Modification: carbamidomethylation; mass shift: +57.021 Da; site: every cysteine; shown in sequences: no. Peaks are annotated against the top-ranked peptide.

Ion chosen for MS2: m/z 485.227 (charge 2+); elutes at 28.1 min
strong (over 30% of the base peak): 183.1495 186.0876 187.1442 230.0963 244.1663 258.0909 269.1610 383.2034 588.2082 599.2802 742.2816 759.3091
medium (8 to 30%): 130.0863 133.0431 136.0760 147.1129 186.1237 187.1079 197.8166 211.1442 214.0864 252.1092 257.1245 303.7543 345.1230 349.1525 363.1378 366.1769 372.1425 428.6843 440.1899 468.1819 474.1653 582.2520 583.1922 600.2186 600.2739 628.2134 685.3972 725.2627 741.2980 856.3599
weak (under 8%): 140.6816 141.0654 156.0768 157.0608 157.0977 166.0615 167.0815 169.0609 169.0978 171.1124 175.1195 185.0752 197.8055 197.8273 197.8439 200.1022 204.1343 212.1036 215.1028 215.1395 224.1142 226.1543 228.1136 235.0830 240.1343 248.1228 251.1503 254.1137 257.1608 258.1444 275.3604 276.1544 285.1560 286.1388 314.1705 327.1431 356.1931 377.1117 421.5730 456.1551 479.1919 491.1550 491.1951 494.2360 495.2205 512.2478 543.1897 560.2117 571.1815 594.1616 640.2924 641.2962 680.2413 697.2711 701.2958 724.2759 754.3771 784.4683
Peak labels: y_2 +HL at 269.1610, y_3 +N at 383.2034, y_4 +E at 512.2478, y_5 +S at 599.2802, y_6 +C at 759.3091, y_7 +P at 856.3599, y_7++ at 428.6843, b_2 +LP at 211.1442, b_6 at 701.2958, y_2-H2O at 251.1503, y_3-NH3 at 366.1769, y_4-H2O at 494.2360, y_4-NH3 at 495.2205, y_5-NH3 at 582.2520, y_6-H2O at 741.2980, y_6-NH3 at 742.2816, a_2 at 183.1495, internal PCS at 345.1230, internal CSE at 377.1117, internal SENH at 468.1819, internal PCSE at 474.1653, internal CSEN at 491.1550, internal PCSEN at 588.2082, internal PCSENH at 725.2627, C(cam) immonium at 133.0431
Suggested sequence: LPCSENHL [99%]
Modified residues: only the fixed ones | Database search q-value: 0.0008 | Protein: Albumin (ALB, P35747) | Measured neutral mass: 968.439 Da

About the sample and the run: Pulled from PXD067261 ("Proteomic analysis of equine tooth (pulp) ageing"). The sample was prepared from Equus caballus. Sample details: material: dental pulp of cheek tooth; extract: guanidine hydrochloride extract. Protein digestion was performed with trypsin. Tandem mass spectra were obtained on Q Exactive HF.